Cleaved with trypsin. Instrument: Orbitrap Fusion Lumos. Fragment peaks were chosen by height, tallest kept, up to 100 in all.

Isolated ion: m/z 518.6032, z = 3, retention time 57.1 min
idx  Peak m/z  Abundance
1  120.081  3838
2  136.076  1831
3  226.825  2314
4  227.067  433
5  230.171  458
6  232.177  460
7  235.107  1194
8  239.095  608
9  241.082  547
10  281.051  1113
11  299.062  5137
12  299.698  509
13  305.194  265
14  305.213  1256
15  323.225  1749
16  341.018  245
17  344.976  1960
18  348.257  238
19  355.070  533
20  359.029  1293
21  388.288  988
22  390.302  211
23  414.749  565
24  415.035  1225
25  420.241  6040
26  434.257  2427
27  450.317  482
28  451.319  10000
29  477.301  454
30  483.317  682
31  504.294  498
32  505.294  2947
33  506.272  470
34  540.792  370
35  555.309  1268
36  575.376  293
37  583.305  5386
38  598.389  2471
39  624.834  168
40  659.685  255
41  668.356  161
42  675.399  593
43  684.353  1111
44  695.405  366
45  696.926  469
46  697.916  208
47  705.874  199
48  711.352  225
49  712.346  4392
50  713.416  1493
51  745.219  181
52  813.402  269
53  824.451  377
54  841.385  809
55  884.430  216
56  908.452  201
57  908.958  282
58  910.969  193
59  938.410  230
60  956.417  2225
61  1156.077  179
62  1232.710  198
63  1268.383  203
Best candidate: (tmtpro)-DYEEDFK(tmtpro) (99%)
Formula: C58[13C]14H106N10[15N]4O23 | Monoisotopic mass: 1552.7906 Da | Precursor mass error: -1.8 ppm | Matched intensity: 56% | Bond coverage: 6 of 6 | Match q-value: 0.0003 | Observed mass: 1552.788 Da | Stretches of unproven order: none
Peak labels:
m/z 120.08: immonium F
m/z 136.08: immonium Y
m/z 299.70: y2(2+)
m/z 305.21: cleaved tag
m/z 420.24: b1
m/z 451.32: y1
m/z 555.31: a2
m/z 583.31: b2
m/z 598.39: y2
m/z 684.35: a3
m/z 695.41: y3-H2O
m/z 712.35: b3
m/z 713.42: y3
m/z 824.45: y4-H2O
m/z 841.39: b4
m/z 938.41: b5-H2O
m/z 956.42: b5